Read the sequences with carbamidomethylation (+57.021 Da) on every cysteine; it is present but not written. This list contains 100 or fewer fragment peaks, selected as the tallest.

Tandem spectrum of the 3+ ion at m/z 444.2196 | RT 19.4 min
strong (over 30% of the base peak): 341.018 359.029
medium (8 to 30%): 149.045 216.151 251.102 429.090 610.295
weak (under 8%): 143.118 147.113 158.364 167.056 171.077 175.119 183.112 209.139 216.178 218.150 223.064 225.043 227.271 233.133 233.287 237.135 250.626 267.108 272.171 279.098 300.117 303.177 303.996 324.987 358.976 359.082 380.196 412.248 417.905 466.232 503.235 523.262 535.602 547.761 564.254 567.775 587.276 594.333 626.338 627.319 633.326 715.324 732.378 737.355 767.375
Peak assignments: 175.119 is y1 | 250.626 is y4^2 | 587.276 is y5 | 715.324 is y6 | 547.761 is y9^2 | 237.135 is b2 | 503.235 is b4 | 209.139 is a2
Possible peptides:
* HVHEIQSHMGR | very likely
Mods: none; Chemical formula: C55H87N21O16S; Calculated monoisotopic mass: 1329.6360 Da; Explained intensity: 7%; Cleavages seen: 6 of 10; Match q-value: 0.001; From protein: Golgi SNAP receptor complex member 2 (GOSR2, F1N652); Observed mass: 1329.637 Da; Order not fixed by the main ion series: H1-V2, H3-E4, H8-G10

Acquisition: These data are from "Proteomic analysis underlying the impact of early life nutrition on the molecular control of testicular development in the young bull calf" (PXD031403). The sample material stems from Bos taurus. Recorded for this sample: material: testes parenchyma. Proteins were subjected to digestion with trypsin. For these measurements the instrument was Q Exactive and fragmentation was done by HCD.